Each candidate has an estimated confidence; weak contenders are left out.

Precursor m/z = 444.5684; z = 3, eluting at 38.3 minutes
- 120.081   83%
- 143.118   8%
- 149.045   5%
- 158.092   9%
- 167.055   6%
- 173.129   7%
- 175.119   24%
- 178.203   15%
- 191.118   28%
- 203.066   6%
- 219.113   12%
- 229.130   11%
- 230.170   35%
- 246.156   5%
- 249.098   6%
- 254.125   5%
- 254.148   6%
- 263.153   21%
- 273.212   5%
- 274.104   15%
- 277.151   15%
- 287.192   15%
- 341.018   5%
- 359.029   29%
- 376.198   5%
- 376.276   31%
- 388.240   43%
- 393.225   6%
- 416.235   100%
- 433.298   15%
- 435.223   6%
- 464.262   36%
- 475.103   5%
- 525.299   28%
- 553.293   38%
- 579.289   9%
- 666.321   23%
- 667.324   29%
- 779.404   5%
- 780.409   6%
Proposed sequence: [TMT6plex]-GEHLSDAFAR
Est. probability: 99%
Next best: none
Modifications: a TMT 6/10/11-plex tag on the N-terminus
Elemental formula: C55[13C]4H91N16[15N]O18
Theoretical neutral mass: 1330.6833 Da
Share of listed intensity explained: 72%
From protein: Glutathione S-transferase theta-1 (Gstt1, Q64471)
Protein positions: 38-47
Organism: Mus musculus
Order not shown by the fragments: none
Interpreted peaks:
- 120.081   83% <immonium F>
- 143.118   8% <?>
- 149.045   5% <?>
- 158.092   9% <y1-NH3>
- 167.055   6% <?>
- 173.129   7% <?>
- 175.119   24% <y1>
- 178.203   15% <?>
- 191.118   28% <int. AF-CO>
- 203.066   6% <int. SD>
- 219.113   12% <int. AF>
- 229.130   11% <y2-NH3>
- 230.170   35% <whole tag>
- 246.156   5% <y2>
- 249.098   6% <?>
- 254.125   5% <?>
- 254.148   6% <?>
- 263.153   21% <?>
- 273.212   5% <?>
- 274.104   15% <int. SDA>
- 277.151   15% <b3^2>
- 287.192   15% <b1>
- 341.018   5% <?>
- 359.029   29% <?>
- 376.198   5% <y3-NH3>
- 376.276   31% <?>
- 388.240   43% <a2>
- 393.225   6% <y3>
- 416.235   100% <b2>
- 433.298   15% <?>
- 435.223   6% <?>
- 464.262   36% <y4>
- 475.103   5% <?>
- 525.299   28% <a3>
- 553.293   38% <b3>
- 579.289   9% <y5>
- 666.321   23% <y6>
- 667.324   29% <?>
- 779.404   5% <y7>
- 780.409   6% <?>

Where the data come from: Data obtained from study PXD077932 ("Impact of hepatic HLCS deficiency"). Organism(s): Mus musculus. Experimental condition: run type: fraction series; material: liver; genotype: Hlcs floxed; time: 24 h fasted; tmt mix: eGFP-injected control and iCre-injected Hlcs liver knockout; fraction: 16. Digestion: trypsin. Data were collected with HCD fragmentation on Orbitrap Fusion Lumos.